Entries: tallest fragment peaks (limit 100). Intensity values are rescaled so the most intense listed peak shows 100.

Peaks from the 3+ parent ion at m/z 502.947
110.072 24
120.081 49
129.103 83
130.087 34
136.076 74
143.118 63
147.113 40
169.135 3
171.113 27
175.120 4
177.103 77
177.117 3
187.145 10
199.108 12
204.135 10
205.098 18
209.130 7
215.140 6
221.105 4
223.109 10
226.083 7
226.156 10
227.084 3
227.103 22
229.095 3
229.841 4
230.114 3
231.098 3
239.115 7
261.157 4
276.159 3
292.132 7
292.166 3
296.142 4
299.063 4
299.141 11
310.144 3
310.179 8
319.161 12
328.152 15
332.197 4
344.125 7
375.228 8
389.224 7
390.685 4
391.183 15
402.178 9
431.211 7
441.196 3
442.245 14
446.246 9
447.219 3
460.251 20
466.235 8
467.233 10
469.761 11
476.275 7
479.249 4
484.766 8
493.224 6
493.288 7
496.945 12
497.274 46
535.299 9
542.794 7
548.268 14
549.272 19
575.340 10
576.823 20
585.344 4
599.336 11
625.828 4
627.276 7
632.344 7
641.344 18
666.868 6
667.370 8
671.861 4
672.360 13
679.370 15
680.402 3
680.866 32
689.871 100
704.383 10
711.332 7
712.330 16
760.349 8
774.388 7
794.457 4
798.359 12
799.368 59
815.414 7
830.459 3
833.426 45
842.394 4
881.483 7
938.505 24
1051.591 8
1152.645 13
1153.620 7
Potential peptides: {"KPETLGSNTRLYK": "almost certain"}
Modifications: none | Molecular formula: C66H111N19O21 | Calculated monoisotopic mass: 1505.8202 Da | Matched intensity: 44% | Backbone bonds with an ion: 11 of 12 | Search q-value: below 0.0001 | From protein: UDP-glucuronosyltransferase (Ugt2b34, Q8K154) | Organism: Mus musculus | Observed mass: 1505.819 Da | Residues whose order the peaks leave open: T9-R10
Peak labels: 129.103 is y1-H2O; 130.087 is y1-NH3; 136.076 is Imm-Y; 147.113 is y1; 209.130 is b2-NH3; 226.156 is b2; 276.159 is b5-H2O++; 292.166 is y2-H2O; 310.179 is y2; 328.152 is int PET; 332.197 is y5-NH3++; 389.224 is y6-NH3++; 460.251 is y12+++; 469.761 is y8++; 496.945 is parent-H2O+++; 497.274 is parent-NH3+++; 542.794 is b10++; 576.823 is y10++; 599.336 is b11++; 632.344 is y11-H2O++; 641.344 is y11++; 671.861 is b12-H2O++; 672.360 is b12-NH3++; 680.402 is y5; 680.866 is b12++; 689.871 is y12++; 794.457 is y6; 881.483 is y7; 938.505 is y8; 1051.591 is y9; 1152.645 is y10

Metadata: The material is from Mus musculus. Sample details: material: primary hepatocytes; genotype: liver-specific Cluh knockout. The protease here was trypsin. Fragmentation was carried out by HCD, with Q Exactive as the instrument.